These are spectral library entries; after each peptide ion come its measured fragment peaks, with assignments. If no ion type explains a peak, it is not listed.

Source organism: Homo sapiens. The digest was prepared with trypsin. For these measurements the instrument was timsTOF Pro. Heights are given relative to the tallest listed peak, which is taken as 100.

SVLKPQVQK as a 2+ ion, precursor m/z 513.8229
258.15 9 y2-NH3
275.18 7 y2
327.21 4 b6^2+
374.24 16 y3
453.25 8 internal-PQVQ
470.31 7 y8^2+
525.34 5 b5
599.35 100 y5
727.44 21 y6
840.53 25 y7
Certainty: confident, 99%

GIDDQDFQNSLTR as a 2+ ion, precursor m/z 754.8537
401.17 37 b4
476.28 25 y4
511.22 15 b5-H2O
590.33 58 y5
644.25 10 b6
718.39 93 y6
865.45 68 y7
980.48 100 y8
1223.57 10 y10
1338.59 15 y11
1339.60 21 y11 isotope
Certainty: confident, 99%